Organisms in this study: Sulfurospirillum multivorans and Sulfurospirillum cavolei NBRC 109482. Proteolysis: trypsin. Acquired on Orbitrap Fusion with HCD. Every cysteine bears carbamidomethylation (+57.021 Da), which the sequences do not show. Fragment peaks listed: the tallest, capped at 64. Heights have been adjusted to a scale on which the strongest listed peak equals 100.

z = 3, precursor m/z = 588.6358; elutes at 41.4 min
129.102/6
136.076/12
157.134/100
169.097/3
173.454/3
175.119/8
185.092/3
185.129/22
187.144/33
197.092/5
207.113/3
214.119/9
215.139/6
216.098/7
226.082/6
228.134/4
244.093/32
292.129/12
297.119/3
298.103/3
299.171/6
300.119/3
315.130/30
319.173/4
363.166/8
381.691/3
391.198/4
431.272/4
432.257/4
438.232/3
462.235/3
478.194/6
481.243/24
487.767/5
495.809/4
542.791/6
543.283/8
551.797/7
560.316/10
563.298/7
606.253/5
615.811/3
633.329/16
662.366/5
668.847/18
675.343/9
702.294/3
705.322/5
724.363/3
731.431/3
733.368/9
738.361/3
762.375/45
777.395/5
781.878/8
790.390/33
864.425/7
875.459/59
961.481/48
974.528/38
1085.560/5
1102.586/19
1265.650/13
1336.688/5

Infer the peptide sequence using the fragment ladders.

Precursor: m/z 588.6358; charge: 3+; neutral mass: 1762.886 Da.

Take water plus a proton (19.018) as the start and read the y series from the C-terminus:
y1 175.119: +156.101 = R
y3 431.272: +256.153 = possibly K + Q
y4 560.316: +129.044 = E
y5 675.343: +115.027 = D
y6 762.375: +87.032 = S
y7 875.459: +113.084 = L/I
y8 974.528: +99.069 = V
y9 1102.586: +128.058 = Q
y10 1265.650: +163.064 = Y
y11 1336.688: +71.038 = A
Step from the final y ion to the whole peptide (MH+): 427.20 = an unread stretch

The b ions, taken from the N-terminus, build up from a proton (1.007):
b2 185.129: +184.122 = possibly A + L/I
b3 299.171: +114.042 = N

From b 299.171, y 1336.688 and the neutral mass: 129.04 = E

These steps get as far as [gap 184.122]NEAYQVLSDE[gap 256.153]R, leaving the gaps open. L = Leu or Ile.

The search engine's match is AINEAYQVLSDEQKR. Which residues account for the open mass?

184.122: AI, 184.121 by calculation
256.153: QK, 256.154 by calculation
The whole peptide comes to 1762.885 Da, against 1762.886 measured.

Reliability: very strong
Peak assignments:
m/z 136.076: Y immonium
m/z 157.134: a2
m/z 175.119: y1
m/z 185.129: b2
m/z 216.098: internal-NE-CO
m/z 226.082: internal-NE-H2O
m/z 228.134: internal-IN
m/z 244.093: internal-NE
m/z 292.129: internal-YQ
m/z 297.119: internal-NEA-H2O
m/z 299.171: b3
m/z 315.130: internal-NEA
m/z 363.166: internal-AYQ
m/z 381.691: y6++
m/z 391.198: internal-YQV
m/z 431.272: y3
m/z 438.232: y7++
m/z 462.235: internal-AYQV
m/z 478.194: internal-NEAY
m/z 481.243: b5-H2O
m/z 487.767: y8++
m/z 542.791: y9-H2O++
m/z 551.797: y9++
m/z 560.316: y4
m/z 633.329: y10++
m/z 668.847: y11++
m/z 675.343: y5
m/z 724.363: y12-H2O++
m/z 733.368: y12++
m/z 762.375: y6
m/z 781.878: y13-NH3++
m/z 790.390: y13++
m/z 875.459: y7
m/z 974.528: y8
m/z 1085.560: y9-NH3
m/z 1102.586: y9
m/z 1265.650: y10
m/z 1336.688: y11
Likely also present: VNPSDVMLGSR/2 at m/z 587.80, with b2 214.119, y3 319.173, y4 432.257, y5 563.298, y6 662.366, y7 777.395, y8 864.425, y9 961.481